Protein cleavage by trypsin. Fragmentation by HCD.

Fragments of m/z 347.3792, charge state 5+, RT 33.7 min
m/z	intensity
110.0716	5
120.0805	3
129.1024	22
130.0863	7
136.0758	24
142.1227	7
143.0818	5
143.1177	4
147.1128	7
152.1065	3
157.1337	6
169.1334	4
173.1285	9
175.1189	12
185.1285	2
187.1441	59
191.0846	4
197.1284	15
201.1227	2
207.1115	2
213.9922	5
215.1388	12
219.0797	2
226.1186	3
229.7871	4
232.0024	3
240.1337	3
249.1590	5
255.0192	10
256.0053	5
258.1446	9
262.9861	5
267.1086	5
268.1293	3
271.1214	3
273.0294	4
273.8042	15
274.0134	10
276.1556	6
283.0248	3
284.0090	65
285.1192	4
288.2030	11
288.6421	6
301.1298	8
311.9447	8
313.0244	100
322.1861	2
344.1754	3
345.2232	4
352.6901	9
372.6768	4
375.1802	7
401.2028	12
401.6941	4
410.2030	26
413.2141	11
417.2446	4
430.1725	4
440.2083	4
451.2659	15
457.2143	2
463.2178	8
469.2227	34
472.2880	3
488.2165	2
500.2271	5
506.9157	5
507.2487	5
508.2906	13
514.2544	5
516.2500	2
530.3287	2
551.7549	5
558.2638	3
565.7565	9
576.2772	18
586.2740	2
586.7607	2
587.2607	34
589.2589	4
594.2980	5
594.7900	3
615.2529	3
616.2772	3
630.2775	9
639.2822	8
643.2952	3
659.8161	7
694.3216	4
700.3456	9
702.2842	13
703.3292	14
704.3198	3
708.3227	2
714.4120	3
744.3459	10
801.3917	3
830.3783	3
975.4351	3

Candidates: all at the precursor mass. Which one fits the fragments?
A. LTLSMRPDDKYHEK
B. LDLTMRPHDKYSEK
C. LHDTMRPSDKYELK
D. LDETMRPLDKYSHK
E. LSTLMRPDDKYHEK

A, sequence LTLSMRPDDKYHEK. Matched fragment ions of the b and y series: 16 for A, 2 for B, 1 for C, 1 for D and 14 for E.

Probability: 0.99
Ions assigned:
187.1441  a2
469.2227  y11+++
410.2030  y6++
136.0758  Y immonium
129.1024  y1-H2O
576.2772  y4
273.8042  y6+++
197.1284  b2-H2O
703.3292  y11++
215.1388  b2
413.2141  y3
352.6901  y5++
258.1446  y2-H2O
147.1128  y1
130.0863  y1-NH3
659.8161  y10++
375.1802  internal-SMR
288.6421  y4++
276.1556  y2
500.2271  internal-MRPD
110.0716  H immonium
507.2487  y12+++ 13C
594.2980  y9++
506.9157  y12+++
440.2083  y10+++
430.1725  internal-YHE
694.3216  y11-H2O++
401.6941  y6-NH3++
801.3917  y6-H2O
344.1754  y5-NH3++
558.2638  y4-H2O
207.1115  y3++